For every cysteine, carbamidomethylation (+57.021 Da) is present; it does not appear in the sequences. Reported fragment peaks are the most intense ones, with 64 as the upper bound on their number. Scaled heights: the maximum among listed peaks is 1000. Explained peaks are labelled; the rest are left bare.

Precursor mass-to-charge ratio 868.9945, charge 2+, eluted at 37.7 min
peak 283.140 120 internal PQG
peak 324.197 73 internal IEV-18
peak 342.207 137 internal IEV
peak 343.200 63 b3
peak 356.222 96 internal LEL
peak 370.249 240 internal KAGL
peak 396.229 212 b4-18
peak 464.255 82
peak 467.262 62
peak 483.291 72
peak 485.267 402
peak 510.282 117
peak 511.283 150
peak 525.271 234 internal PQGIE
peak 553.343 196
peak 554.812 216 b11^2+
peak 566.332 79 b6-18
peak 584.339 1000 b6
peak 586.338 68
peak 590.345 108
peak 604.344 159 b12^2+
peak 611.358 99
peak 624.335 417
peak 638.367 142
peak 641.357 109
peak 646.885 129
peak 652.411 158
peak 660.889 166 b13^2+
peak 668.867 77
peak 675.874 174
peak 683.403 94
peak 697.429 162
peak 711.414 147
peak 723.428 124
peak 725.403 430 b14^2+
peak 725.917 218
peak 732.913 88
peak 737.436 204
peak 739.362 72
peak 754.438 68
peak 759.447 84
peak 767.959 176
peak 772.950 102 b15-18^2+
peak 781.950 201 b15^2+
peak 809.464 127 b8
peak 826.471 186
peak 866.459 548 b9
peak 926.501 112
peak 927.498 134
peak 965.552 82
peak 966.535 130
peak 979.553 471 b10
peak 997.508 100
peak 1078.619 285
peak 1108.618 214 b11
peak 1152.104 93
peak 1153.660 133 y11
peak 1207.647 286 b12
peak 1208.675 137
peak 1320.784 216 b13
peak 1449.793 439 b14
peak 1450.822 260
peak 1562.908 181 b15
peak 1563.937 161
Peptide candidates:
1. VDKAGLPQGIEVLELVG (confidence 99%)
PTMs: none; Molecular formula: C78H133N19O25; Theoretical neutral mass: 1735.9720 Da; Mass error: +1.4 ppm; Matched intensity: 52%; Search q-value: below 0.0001; From protein: CRISPR-associated protein, Csd3 family (csd3, Q1CWU3); Taxon: Myxococcus xanthus; Order not shown by the fragments: V1-K3, A4-L6, P7-Q8, V16-G17

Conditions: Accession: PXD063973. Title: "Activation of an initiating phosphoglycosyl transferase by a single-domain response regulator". Organism(s): Myxococcus xanthus DK 1622. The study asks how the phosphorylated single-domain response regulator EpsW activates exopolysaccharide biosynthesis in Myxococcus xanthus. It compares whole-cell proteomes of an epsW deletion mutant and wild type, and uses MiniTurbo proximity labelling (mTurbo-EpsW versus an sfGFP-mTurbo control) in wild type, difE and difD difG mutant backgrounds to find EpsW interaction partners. For digestion, trypsin was used. Peptides were fragmented with HCD and the spectra were recorded on Orbitrap Exploris 480.